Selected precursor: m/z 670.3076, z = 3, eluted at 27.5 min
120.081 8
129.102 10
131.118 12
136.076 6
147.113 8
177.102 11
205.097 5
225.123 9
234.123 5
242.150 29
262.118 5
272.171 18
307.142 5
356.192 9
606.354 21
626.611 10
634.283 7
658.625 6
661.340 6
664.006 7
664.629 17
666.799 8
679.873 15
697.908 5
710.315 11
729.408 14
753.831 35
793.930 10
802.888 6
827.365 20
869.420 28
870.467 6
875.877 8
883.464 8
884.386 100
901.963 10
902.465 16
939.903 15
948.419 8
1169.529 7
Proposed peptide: LQNFSSYSTSGC[+57.0215]LKEC[+57.0215]K (99%)
Chemical formula: C84H133N23O30S2
Error: -1.0 ppm
Intensity explained: 59%
Precursor neutral mass: 2007.901 Da
Matched peaks: 147.113 = y1; 307.142 = y2; 1169.529 = y10; 666.799 = y11^2; 710.315 = y12^2; 753.831 = y13^2; 827.365 = y14^2; 884.386 = y15^2; 948.419 = y16^2; 242.150 = b2; 356.192 = b3; 129.102 = y1-18; 875.877 = y15-17^2; 939.903 = y16-17^2; 225.123 = b2-17; 664.629 = precursor-17^3; 234.123 = internal-NF-28; 262.118 = internal-NF; 120.081 = immonium F; 136.076 = immonium Y

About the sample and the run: Experimental condition: run type: standard. Fragmentation was done with HCD. Sample: chemically synthesised peptides.